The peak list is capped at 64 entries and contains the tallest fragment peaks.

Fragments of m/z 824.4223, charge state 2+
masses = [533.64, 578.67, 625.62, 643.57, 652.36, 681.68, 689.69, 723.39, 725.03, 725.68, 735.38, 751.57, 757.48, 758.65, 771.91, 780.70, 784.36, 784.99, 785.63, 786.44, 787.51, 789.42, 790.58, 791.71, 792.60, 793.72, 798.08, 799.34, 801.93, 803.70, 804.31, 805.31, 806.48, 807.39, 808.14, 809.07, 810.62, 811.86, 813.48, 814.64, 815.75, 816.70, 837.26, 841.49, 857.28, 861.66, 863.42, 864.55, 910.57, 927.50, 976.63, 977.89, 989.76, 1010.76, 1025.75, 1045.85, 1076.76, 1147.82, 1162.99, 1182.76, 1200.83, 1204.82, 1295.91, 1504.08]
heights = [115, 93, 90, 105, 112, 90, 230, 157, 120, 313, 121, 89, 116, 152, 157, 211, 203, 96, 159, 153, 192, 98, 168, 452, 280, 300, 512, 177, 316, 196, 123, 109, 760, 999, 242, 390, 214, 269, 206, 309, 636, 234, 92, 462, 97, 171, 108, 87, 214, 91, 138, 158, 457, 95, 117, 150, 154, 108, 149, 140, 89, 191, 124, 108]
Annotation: y7+ = 790.58, y8+ = 861.66, y13++ = 725.03, b7+ = 787.51, p-H2O++ = 815.75
Ranked matches:
1. AQATDHYAQLTITSK: 90%
Modifications: none
Chemical formula: C71H114N20O25
Calculated mass: 1646.8264 Da
Intensity explained: 9%
Cleavages seen: 3 of 14
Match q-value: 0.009
Source protein: non-reducing end alpha-L-arabinofuranosidase (SELMODRAFT_125649, D8SV45)
Protein positions: 164-178
Observed mass: 1646.830 Da

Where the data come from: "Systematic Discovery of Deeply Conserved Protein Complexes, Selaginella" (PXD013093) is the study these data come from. In terms of species, the sample is from Selaginella moellendorffii. Digestion enzyme: trypsin. Tandem mass spectra were obtained on Orbitrap Fusion Lumos. The fragment scans are low resolution (about ±0.5 m/z).